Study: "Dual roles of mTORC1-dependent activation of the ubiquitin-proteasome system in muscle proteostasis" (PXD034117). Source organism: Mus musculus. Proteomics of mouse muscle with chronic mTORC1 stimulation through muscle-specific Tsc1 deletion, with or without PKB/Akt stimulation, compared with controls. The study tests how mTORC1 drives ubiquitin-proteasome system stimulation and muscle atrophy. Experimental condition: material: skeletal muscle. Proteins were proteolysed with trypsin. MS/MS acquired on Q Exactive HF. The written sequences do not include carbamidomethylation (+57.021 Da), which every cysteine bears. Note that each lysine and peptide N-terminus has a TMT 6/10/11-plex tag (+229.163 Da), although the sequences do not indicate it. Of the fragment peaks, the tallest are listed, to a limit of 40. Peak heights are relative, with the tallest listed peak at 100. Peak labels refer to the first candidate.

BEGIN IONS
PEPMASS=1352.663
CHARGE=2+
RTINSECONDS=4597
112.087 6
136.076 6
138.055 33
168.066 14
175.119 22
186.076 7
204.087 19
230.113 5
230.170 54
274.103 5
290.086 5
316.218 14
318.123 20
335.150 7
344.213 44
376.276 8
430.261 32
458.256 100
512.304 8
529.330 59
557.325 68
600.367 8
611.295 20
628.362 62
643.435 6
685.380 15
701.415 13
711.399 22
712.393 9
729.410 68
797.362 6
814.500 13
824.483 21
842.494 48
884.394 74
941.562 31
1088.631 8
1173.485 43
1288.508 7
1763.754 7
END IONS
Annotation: {"175.119": "y1 +R", "335.150": "y2 +C", "611.295": "y4 +YI", "797.362": "y6 +GE", "884.394": "y7 +S", "1173.485": "y10 +SSD", "1288.508": "y11 +D", "1763.754": "y15", "344.213": "b1 +N", "458.256": "b2 +N", "557.325": "b3 +V", "628.362": "b4 +A", "729.410": "b5 +T", "842.494": "b6 +L", "941.562": "b7 +V", "1088.631": "b8 +F", "318.123": "y2-NH3", "711.399": "b5-H2O", "824.483": "b6-H2O", "316.218": "a1", "430.261": "a2", "529.330": "a3", "600.367": "a4", "701.415": "a5", "814.500": "a6", "230.113": "internal-TQ", "274.103": "internal-SGE", "112.087": "imm(R-NH3)", "136.076": "imm(Y)", "230.170": "intact tag"}
Proposed peptides:
- NNVATLVFTQVDSSDSGEYICR | 99%
Elemental formula: C112[13C]4H183N30[15N]O41S
Matched intensity: 88%
Bonds covered: 15 of 21
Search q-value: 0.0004
Protein: Titin (Ttn, A2ASS6)
Location: 8901-8922
Organism: Mus musculus
Measured neutral mass: 2703.311 Da